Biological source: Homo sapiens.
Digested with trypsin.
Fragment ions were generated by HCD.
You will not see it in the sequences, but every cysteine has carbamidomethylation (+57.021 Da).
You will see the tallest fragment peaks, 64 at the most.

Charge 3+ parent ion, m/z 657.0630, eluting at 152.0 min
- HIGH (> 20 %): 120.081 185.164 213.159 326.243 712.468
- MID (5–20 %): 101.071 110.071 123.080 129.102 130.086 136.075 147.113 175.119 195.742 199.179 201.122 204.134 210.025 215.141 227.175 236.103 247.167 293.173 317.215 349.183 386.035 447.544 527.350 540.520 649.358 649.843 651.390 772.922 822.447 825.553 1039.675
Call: VLLVGADN[+0.9840]FTLLGKPLLGK [99%]
Elemental formula: C93H157N21O25
Theoretical neutral mass: 1968.1660 Da
Mass error: +0.6 ppm
Bond coverage: 10 of 18
Organism: Homo sapiens
Residues whose order the peaks leave open: V1-L2, V4-D7, N8-F9, T10-L11, G13-K14, P15-L16
Fragment annotation:
mz,ion
120.081,immonium F
129.102,y1-H2O
130.086,y1-NH3
147.113,y1
185.164,a2
199.179,int(LL-CO)
204.134,y2
213.159,b2
227.175,int(LL)
317.215,y3
326.243,b3
527.350,y5
651.390,y12^2
712.468,y7
825.553,y8
1039.675,y10